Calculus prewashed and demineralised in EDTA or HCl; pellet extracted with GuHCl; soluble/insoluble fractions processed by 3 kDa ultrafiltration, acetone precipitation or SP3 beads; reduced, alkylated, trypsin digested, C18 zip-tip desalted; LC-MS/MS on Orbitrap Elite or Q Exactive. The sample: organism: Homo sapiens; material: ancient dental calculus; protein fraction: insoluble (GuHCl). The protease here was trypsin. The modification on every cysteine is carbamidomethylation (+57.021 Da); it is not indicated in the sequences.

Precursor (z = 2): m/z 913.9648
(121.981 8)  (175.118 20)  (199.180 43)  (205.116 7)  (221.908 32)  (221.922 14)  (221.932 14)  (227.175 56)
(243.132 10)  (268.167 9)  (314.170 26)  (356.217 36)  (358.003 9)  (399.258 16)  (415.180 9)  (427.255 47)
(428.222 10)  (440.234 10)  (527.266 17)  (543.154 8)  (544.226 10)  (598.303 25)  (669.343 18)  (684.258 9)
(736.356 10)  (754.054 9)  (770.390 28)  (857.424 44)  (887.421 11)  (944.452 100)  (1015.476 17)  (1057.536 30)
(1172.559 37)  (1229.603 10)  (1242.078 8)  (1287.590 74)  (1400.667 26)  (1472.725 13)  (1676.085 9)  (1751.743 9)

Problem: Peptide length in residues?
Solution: The peptide has 17 residues.

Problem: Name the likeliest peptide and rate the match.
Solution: ILEAIDDISSTAASHQR
Estimated confidence: secure

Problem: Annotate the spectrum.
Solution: 944.452 y9; 1287.590 y12; 227.175 b2; 427.255 b4; 857.424 y8; 199.180 a2; 1172.559 y11; 356.217 b3; 1057.536 b10; 770.390 b7; 314.170 int. LEA; 1400.667 y13; 598.303 y5; 175.118 y1; 669.343 y6; 527.266 y4; 399.258 a4; 243.132 int. LE; 440.234 y3; 736.356 y14^2; 415.180 int. AIDD

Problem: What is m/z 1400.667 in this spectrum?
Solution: The ion at m/z 1400.667 is y13, corresponding to the last 13 residues (IDDISSTAASHQR), charge 1+.

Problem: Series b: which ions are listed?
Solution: b2, b3, b4, b7 and b10.

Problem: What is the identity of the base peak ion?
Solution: You are looking at y9 at m/z 944.452, which corresponds to the last 9 residues (SSTAASHQR), charge 1+.

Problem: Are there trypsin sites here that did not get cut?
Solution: Missed cleavages: none.